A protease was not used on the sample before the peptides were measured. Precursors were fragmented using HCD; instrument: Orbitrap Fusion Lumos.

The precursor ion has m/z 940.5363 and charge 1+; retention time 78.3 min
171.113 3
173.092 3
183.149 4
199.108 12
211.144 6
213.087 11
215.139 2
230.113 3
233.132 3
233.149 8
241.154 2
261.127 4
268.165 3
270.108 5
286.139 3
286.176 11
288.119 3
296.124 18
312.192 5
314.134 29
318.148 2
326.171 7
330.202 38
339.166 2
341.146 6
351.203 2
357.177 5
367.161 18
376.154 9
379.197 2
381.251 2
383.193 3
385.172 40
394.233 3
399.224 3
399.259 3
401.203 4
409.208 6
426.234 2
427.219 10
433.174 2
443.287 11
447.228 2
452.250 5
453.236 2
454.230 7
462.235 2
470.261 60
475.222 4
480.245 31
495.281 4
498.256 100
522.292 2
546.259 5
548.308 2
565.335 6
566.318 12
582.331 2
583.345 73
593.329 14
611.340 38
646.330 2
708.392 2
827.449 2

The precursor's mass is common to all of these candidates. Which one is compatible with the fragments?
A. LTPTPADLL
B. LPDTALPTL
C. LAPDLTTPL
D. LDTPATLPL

B. The matched b and y ions number 3 for A, 10 for B, 3 for C and 4 for D.

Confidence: 0.99
Peaks accounted for: 171.113 -> int(PT-CO); 173.092 -> int(TA); 183.149 -> a2; 199.108 -> int(PT); 211.144 -> b2; 213.087 -> int(PD); 215.139 -> y2-H2O; 233.149 -> y2; 268.165 -> int(TAL-H2O); 270.108 -> int(DTA-H2O); 286.176 -> int(TAL); 288.119 -> int(DTA); 296.124 -> int(PDT-H2O); 312.192 -> y3-H2O; 314.134 -> int(PDT); 326.171 -> b3; 330.202 -> y3; 385.172 -> int(PDTA); 399.224 -> a4; 401.203 -> int(DTAL); 409.208 -> b4-H2O; 427.219 -> b4; 443.287 -> y4; 470.261 -> a5; 480.245 -> b5-H2O; 498.256 -> b5; 583.345 -> a6; 593.329 -> b6-H2O; 611.340 -> b6; 708.392 -> b7; 827.449 -> y8